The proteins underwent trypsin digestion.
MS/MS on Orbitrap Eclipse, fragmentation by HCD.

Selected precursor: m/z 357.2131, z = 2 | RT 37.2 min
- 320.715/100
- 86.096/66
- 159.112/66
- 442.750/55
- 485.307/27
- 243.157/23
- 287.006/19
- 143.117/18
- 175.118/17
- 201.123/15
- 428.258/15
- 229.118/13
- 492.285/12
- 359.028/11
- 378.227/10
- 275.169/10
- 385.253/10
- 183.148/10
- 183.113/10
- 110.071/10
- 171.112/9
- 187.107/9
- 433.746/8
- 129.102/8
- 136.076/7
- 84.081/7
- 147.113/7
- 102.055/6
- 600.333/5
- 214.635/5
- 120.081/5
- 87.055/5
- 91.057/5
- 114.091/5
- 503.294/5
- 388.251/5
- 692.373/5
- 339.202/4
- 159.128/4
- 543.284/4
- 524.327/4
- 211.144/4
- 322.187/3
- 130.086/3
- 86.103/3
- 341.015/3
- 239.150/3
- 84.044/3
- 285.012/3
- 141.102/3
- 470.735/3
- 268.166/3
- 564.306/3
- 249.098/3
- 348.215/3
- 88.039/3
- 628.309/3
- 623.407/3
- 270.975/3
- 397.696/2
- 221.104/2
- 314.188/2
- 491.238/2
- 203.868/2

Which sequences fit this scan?
LDPIGAK
Confidence in the match: 0.98

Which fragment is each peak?
imm K-NH3 = 84.08; imm L/I = 86.10; imm D = 88.04; y1-H2O = 129.10; y1-NH3 = 130.09; y1 = 147.11; a2 = 201.12; b2 = 229.12; y5++ = 243.16; PIG internal = 268.17; y3 = 275.17; PIGA internal = 339.20; y4 = 388.25; y5 = 485.31; y6 = 600.33

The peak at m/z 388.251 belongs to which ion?
The signal at m/z 388.251 corresponds to y4, namely the last 4 residues (IGAK), charge 1+.

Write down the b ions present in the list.
b2.

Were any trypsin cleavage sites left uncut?
Missed sites: 0.